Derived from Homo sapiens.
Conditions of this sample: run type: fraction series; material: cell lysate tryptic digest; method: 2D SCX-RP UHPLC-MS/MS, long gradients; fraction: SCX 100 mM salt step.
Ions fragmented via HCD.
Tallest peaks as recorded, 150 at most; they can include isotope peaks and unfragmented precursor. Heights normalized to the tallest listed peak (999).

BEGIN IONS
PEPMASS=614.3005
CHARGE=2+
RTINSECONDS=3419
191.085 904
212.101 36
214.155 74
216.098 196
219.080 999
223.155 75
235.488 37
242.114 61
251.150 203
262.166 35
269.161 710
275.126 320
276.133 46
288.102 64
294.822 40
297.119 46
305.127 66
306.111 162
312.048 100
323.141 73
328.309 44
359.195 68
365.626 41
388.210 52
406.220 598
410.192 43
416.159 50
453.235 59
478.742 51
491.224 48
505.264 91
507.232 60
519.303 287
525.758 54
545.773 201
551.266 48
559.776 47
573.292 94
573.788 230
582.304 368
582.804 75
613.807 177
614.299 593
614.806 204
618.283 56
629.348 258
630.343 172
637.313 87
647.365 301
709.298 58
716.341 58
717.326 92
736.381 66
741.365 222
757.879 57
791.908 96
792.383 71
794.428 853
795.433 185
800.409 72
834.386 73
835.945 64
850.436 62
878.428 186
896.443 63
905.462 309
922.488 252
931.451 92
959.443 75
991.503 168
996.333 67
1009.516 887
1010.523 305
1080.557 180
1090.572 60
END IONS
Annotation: 191.085 a2+, 216.098 internal SQ, 219.080 b2+, 242.114 b3-CH4SO+, 251.150 y2-H2O+, 269.161 y2+, 275.126 internal HH, 276.133 internal QF, 288.102 b3-H2O+, 306.111 b3+, 388.210 y3-H2O+, 406.220 y3+, 416.159 b4-H2O+, 453.235 y7-NH3++, 491.224 internal SQFQ, 505.264 y8++, 519.303 y4+, 582.304 p-CH4SO++, 582.804 p-CH4SO++ M+1, 614.299 p++, 614.806 p++ M+1, 647.365 y5+, 709.298 b6+, 794.428 y6+, 795.433 y6+ M+1, 905.462 y7-NH3+, 922.488 y7+, 959.443 b8+, 991.503 y8-H2O+, 1009.516 y8+, 1010.523 y8+ M+1, 1080.557 y9+
Assignment: M(+15.99)ASQFQIHHL (confident)
Mods: oxidation on M1
Formula: C54H82N16O15S
Theoretical neutral mass: 1226.5866 Da
Precursor error: -0.1 ppm
Share of listed intensity explained: 72%
From protein: Nucleoporin Nup37 (NUP37, Q8NFH4)
Protein positions: 276-285
Observed mass: 1226.586 Da
Order not fixed by the main ion series: H9-L10